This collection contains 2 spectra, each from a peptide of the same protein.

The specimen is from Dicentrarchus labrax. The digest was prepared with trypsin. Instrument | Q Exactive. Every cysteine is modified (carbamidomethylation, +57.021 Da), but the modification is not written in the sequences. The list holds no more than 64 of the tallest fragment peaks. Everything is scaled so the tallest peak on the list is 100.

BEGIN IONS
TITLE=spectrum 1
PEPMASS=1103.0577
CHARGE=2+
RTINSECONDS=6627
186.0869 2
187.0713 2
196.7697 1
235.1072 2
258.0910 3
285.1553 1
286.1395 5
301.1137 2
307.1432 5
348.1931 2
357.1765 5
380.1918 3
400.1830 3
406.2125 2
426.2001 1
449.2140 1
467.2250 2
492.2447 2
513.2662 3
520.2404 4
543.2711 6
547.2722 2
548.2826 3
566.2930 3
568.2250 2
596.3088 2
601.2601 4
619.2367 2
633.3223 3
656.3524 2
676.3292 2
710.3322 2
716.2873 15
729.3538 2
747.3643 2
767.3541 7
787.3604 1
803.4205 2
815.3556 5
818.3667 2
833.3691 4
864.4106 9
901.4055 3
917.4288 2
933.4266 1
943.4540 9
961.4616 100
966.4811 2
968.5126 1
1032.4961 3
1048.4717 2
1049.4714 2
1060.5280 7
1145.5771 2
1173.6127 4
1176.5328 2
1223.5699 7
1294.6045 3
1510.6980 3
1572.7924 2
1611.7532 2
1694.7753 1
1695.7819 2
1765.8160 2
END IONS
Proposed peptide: GEVAYIDGQVLVPPGYGEDVK
Est. probability: 0.99
Also possible: n/a
Peak labels: 186.09 = int. GQ | 187.07 = b2 | 235.11 = int. AY | 285.16 = int. GQV | 286.14 = b3 | 301.11 = int. DGQ | 348.19 = int. AYI | 357.18 = b4 | 400.18 = int. DGQV | 492.24 = a5 | 520.24 = b5 | 547.27 = y5 | 601.26 = int. PPGYGE | 619.24 = int. PGYGED | 633.32 = b6 | 710.33 = y6 | 767.35 = y7 | 787.36 = b8-H2O | 864.41 = y8 | 933.43 = b9 | 943.45 = y9-H2O | 961.46 = y9 | 1032.50 = b10 | 1060.53 = y10 | 1145.58 = b11 | 1173.61 = y11 | 1572.79 = y15

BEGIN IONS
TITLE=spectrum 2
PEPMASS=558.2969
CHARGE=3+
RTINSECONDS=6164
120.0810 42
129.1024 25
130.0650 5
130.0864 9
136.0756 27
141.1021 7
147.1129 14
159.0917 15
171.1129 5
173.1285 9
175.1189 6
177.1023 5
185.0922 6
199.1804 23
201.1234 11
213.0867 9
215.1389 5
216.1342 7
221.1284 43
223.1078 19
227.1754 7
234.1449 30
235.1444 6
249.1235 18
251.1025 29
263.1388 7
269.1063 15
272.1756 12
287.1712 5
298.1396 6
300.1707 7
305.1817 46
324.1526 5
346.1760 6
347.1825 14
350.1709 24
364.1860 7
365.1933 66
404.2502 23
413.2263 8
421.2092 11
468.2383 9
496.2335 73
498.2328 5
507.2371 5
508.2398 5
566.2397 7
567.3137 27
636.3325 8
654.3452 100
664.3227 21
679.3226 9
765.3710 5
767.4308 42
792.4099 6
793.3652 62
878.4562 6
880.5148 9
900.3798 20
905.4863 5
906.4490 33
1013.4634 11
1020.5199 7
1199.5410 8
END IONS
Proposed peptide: NLHMPAEIISYVASK
Est. probability: 0.99
Also possible: n/a
Peak labels: 129.10 = y1-H2O | 130.09 = y1-NH3 | 136.08 = immonium Y | 147.11 = y1 | 171.11 = int. VA | 173.13 = int. IS-CO | 199.18 = int. II-CO | 201.12 = int. IS | 216.13 = y2-H2O | 223.11 = int. SY-CO | 227.18 = int. II | 234.14 = y2 | 235.14 = int. YV-CO | 251.10 = int. SY | 263.14 = int. YV | 269.11 = int. HM | 287.17 = y3-H2O | 298.14 = int. PAE | 305.18 = y3 | 324.15 = b6-NH3^2 | 346.18 = int. ISY-H2O | 347.18 = b3-H2O | 350.17 = int. SYV | 364.19 = int. ISY | 365.19 = b3 | 404.25 = y4 | 421.21 = int. SYVA | 468.24 = a4 | 496.23 = b4 | 567.31 = y5 | 636.33 = y6-H2O | 654.35 = y6 | 664.32 = b6 | 765.37 = a7 | 767.43 = y7 | 793.37 = b7 | 878.46 = a8 | 880.51 = y8 | 906.45 = b8
Likely interfering peptide: TFLIWINEEDHTR (3+), giving 175.12 = y1 | 249.12 = b2 | 413.23 = y3 | 900.38 = y7 | 1013.46 = y8 | 1199.54 = y9

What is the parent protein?
Multifunctional protein CAD (cad, A0A8C4HKD8).